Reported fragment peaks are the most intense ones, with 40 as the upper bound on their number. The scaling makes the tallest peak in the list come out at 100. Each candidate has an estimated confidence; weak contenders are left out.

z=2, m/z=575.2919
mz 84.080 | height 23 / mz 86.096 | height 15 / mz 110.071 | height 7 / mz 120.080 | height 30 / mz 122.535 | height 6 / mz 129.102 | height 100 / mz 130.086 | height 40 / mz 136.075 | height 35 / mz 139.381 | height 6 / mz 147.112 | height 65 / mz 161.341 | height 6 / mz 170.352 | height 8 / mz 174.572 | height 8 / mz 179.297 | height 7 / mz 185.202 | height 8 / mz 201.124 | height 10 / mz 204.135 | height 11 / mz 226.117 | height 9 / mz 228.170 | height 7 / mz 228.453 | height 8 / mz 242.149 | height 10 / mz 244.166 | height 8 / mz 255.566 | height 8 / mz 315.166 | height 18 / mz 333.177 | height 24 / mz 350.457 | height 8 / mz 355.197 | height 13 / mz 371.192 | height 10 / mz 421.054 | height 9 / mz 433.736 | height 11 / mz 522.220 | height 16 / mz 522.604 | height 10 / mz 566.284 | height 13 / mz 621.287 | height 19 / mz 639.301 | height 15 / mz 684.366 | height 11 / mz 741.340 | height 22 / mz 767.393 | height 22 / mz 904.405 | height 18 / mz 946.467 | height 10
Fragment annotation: 147.11 y1 +K, 639.30 y5, 767.39 y6 +K, 433.74 y7^2+ +V, 741.34 b7, 904.41 b8 +Y, 129.10 y1-18, 130.09 y1-17, 228.17 y2-18, 621.29 y5-18, 566.28 precursor-18^2+, 522.22 int KDDY, 84.08 immonium K-17, 136.08 immonium Y
Suggested sequence: [Gln->pyro-Glu]-QTAVKDDYVK, 99%
PTMs: cyclisation to pyroglutamate on the N-terminus
Calculated monoisotopic mass: 1148.5714 Da
Cleavages seen: 6 of 9
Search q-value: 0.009
Measured neutral mass: 1148.569 Da

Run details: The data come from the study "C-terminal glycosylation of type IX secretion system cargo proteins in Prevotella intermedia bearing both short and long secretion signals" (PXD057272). In terms of species, the sample is from Prevotella intermedia ATCC 25611 = DSM 20706. Sample details: strain: ATCC 25611; medium: brain-heart infusion and tryptic soy broth with hemin, vitamin K and cysteine; time: 24 h growth. The proteins had been digested by trypsin. The peptides were measured on Orbitrap Fusion Lumos.